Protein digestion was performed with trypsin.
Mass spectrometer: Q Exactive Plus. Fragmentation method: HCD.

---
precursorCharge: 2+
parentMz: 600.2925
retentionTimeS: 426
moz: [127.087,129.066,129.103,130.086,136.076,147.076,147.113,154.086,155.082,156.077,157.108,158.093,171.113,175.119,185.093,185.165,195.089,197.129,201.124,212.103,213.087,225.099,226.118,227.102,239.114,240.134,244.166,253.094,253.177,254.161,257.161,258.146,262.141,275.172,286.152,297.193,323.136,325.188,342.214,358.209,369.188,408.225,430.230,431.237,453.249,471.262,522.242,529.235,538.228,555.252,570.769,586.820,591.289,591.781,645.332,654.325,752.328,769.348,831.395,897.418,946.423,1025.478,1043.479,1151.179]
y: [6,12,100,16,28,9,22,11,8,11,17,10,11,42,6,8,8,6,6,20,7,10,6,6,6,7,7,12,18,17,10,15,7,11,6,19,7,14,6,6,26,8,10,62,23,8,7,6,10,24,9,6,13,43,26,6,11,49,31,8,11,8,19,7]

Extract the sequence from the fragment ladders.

Neutral precursor mass: 1198.570 Da, from m/z 600.2925 at charge 2+.

Stepping through the y ions from the C-terminus, beginning from water plus a proton (19.018):
y1 175.119: +156.101 = R
y3 431.237: +256.118 = a mass that would fit Q + Q
y5 645.332: +214.095 = a gap that fits D + V (order open)
y(n) 831.395: +186.063 = a gap that fits W, or A + D, or E + G (order open)
y(n) 946.423: +115.028 = D
y(n) 1043.479: +97.056 = P
Last y ion to MH+: 156.10 = R

We read the b series from the N-terminus, starting from a proton (1.007):
b2 254.161: +253.154 = a gap that fits P + R (order open)
b3 369.188: +115.027 = D
b(n) 555.252: +186.064 = a gap that fits W, or A + D, or E + G (order open)
b(n) 654.325: +99.073 = V
b(n) 769.348: +115.023 = D
Step from the last b ion to MH+ less water: 412.22 = an unassigned stretch

What the steps support is RPD(186.064 Da)VD(256.118 Da)R; they leave the rest open.

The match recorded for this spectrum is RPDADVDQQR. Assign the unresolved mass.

AD weighs 186.064, for the gap of 186.064.
QQ weighs 256.117, for the gap of 256.118.
Total: 1198.569 Da calculated, 1198.570 Da from the precursor.

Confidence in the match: 0.99
Interpreted peaks: 157.108 -> y1-H2O | 158.093 -> y1-NH3 | 175.119 -> y1 | 185.093 -> int. PD-CO | 213.087 -> int. PD | 254.161 -> b2 | 286.152 -> y2-NH3 | 369.188 -> b3 | 431.237 -> y3 | 522.242 -> y9^2 | 529.235 -> y4-NH3 | 538.228 -> b5-NH3 | 555.252 -> b5 | 591.289 -> prec-H2O^2 | 591.781 -> prec-NH3^2 | 645.332 -> y5 | 654.325 -> b6 | 752.328 -> b7-NH3 | 769.348 -> b7 | 831.395 -> y7 | 946.423 -> y8 | 1043.479 -> y9